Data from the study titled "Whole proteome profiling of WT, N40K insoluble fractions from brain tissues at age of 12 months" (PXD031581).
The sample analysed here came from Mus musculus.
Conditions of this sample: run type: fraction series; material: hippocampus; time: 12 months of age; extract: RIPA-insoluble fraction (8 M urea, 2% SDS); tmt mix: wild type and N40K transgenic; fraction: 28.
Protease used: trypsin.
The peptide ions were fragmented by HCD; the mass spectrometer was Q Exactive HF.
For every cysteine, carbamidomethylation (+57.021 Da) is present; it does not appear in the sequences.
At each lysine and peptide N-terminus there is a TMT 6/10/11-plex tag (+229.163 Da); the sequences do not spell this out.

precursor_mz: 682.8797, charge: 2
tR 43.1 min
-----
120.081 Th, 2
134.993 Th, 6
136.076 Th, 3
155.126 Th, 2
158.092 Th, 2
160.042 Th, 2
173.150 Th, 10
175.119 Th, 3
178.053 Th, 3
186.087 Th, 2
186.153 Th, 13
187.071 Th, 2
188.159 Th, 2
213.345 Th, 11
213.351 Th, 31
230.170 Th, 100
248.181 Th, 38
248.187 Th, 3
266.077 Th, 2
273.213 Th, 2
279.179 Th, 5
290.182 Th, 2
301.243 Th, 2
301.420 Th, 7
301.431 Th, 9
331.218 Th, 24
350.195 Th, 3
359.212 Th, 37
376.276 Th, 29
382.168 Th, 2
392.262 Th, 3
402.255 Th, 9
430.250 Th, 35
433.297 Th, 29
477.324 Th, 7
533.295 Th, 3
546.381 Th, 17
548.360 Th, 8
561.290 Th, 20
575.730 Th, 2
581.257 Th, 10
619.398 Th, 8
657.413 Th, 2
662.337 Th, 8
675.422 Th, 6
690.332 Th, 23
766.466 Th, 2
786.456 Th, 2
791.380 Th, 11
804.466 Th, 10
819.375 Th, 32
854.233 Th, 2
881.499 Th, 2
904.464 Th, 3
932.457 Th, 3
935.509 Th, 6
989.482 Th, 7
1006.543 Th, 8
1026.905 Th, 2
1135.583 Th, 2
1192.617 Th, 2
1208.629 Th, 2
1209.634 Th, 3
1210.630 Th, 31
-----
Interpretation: EAMEELGK (confidence 0.99)
Molecular formula: C53[13C]8H103N11[15N]2O19S | Calculated monoisotopic mass: 1363.7423 Da | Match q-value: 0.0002 | Protein: Delphilin (Grid2ip, Q0QWG9) | Position in protein: 1144-1151 | Protein's organism: Mus musculus | Order taken from the database: none
Peak assignments: y1 376.276; y2 433.297; y3 546.381; y4 675.422; y5 804.466; y6 935.509; y7 1006.543; b1 359.212; b2 430.250; b3 561.290; b4 690.332; b5 819.375; b6 932.457; b7 989.482; y4-18 657.413; y5-18 786.456; a1 331.218; a2 402.255; a3 533.295; a4 662.337; a5 791.380; a6 904.464; tag ion 230.170